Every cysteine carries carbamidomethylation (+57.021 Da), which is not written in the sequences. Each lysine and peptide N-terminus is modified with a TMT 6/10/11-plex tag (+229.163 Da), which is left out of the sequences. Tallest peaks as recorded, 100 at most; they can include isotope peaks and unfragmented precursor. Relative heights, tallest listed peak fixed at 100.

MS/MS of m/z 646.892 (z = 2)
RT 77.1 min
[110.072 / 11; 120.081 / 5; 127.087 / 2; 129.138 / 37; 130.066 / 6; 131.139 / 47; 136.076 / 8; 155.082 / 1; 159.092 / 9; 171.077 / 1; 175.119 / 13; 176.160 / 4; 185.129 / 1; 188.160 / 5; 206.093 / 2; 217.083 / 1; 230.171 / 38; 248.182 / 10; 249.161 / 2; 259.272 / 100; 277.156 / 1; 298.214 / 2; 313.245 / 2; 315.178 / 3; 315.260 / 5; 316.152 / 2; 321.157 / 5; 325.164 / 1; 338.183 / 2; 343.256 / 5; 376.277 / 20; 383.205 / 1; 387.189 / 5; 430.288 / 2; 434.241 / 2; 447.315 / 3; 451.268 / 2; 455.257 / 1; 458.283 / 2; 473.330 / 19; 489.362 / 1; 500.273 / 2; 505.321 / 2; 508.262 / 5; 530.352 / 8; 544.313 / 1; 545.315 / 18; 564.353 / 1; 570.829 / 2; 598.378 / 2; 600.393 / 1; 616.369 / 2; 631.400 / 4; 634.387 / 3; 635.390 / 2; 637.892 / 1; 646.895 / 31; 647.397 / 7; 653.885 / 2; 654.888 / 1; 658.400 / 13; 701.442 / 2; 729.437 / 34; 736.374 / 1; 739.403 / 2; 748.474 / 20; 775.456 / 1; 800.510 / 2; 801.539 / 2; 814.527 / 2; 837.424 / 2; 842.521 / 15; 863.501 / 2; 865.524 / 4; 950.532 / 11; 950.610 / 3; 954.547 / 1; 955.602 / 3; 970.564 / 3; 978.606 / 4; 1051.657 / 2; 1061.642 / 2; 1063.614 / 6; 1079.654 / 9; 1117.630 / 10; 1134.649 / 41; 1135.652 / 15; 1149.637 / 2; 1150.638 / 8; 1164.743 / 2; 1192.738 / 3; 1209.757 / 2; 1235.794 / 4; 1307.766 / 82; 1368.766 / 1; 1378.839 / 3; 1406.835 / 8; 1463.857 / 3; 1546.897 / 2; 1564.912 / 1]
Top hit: LSDIAILYR
Confidence: firm, 99%
Other possibilities: none in contention
Modifications: only the fixed ones; Elemental formula: C57[13C]4H102N13[15N]O16; Intensity explained: 41%; Bond coverage: 8 of 8; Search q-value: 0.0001; Order not shown by the fragments: none
Assigned peaks: 175.119 y1, 338.183 y2, 451.268 y3, 564.353 y4, 748.474 y6, 863.501 y7, 950.532 y8, 343.256 b1, 430.288 b2, 545.315 b3, 658.400 b4, 729.437 b5, 842.521 b6, 955.602 b7, 321.157 y2-17, 434.241 y3-17, 315.260 a1, 701.442 a5, 814.527 a6, 637.892 precursor-18^2, 646.895 precursor^2, 298.214 internal IAI, 316.152 internal SDI, 387.189 internal SDIA, 136.076 immonium Y, 230.171 intact tag, 129.138 reporter, 131.139 reporter, 647.397 precursor^2 M+1

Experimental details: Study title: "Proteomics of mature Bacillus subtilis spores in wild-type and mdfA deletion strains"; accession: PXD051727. Source species: Bacillus subtilis PY79. Experimental condition: strain: PY79; material: mature spores; extract: high pH reversed-phase peptide fraction; fraction: 5. Cleaved with trypsin. For these measurements the instrument was Orbitrap Fusion.